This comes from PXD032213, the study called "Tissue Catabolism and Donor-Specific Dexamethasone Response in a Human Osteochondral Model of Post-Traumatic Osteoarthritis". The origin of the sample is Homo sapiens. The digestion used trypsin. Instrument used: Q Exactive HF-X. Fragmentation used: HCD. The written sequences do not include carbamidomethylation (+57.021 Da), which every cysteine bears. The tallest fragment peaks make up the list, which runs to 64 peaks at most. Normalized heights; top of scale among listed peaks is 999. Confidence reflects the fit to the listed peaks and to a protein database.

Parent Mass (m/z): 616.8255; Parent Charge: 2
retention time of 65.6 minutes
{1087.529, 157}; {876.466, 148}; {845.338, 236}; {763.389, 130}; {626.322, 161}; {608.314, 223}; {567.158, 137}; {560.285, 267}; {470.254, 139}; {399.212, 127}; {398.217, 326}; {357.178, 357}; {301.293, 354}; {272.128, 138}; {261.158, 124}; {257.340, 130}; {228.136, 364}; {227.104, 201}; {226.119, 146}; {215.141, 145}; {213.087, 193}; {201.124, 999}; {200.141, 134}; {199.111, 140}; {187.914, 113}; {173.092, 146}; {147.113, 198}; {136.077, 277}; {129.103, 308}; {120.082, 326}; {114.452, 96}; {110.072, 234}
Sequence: LNELHLDHNK (confidence 0.99)
Monoisotopic mass: 1231.6309 Da
Explained intensity: 41%
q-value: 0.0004
Protein match: Biglycan (BGN, P21810)
Protein positions: 231-240
Species: Homo sapiens
Observed mass: 1231.636 Da
Order not fixed by the main ion series: L6-D7
Matched peaks: b_2 (228.14), b_3 (357.18), y_3 (398.22), y_1-H2O (129.10), y_9 2+ (560.29), Imm-H (110.07), precursor-NH3 2+ (608.31), y_1 (147.11), y_5 (626.32), y_7 (876.47), a_2 (200.14), y_6 (763.39), y_2 (261.16)